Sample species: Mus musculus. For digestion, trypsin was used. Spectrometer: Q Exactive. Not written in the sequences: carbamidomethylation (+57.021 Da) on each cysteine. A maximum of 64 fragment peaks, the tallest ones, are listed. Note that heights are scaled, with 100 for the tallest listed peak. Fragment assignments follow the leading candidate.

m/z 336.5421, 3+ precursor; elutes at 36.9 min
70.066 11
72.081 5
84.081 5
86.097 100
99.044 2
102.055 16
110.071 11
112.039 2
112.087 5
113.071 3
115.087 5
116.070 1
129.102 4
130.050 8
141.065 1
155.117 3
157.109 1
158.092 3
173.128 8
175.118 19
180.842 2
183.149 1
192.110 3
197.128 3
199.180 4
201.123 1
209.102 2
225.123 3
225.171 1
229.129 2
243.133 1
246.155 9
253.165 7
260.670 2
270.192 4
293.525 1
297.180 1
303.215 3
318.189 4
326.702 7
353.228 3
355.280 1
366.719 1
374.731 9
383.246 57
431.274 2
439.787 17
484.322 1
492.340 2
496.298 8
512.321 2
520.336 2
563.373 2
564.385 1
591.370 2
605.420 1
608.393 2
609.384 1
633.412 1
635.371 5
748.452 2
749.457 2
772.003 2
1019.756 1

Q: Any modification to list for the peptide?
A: Yes. Reportable: acetylation on the N-terminus.

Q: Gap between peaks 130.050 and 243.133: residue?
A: Measured gap 113.083 versus residue mass 113.084: a match to leucine or isoleucine (L/I).

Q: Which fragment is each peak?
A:
| m/z | ion |
|---|---|
| 86.097 | imm(L/I) |
| 102.055 | a1 |
| 110.071 | imm(H) |
| 112.087 | imm(R-NH3) |
| 130.050 | b1 |
| 157.109 | y1-H2O |
| 158.092 | y1-NH3 |
| 175.118 | y1 |
| 192.110 | y3 2+ |
| 209.102 | int. HA |
| 225.123 | b2-H2O |
| 229.129 | y2-NH3 |
| 243.133 | b2 |
| 246.155 | y2 |
| 270.192 | int. LR |
| 293.525 | y7 3+ |
| 318.189 | y5-NH3 2+ |
| 326.702 | y5 2+ |
| 374.731 | y6-NH3 2+ |
| 383.246 | y6 2+ |
| 431.274 | y7-NH3 2+ |
| 439.787 | y7 2+ |
| 484.322 | a4 |
| 496.298 | y4 |
| 512.321 | b4 |
| 520.336 | int. LRIH |
| 635.371 | y5-NH3 |
| 748.452 | y6-NH3 |

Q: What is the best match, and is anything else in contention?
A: (ac)-SILRIHAR [0.99]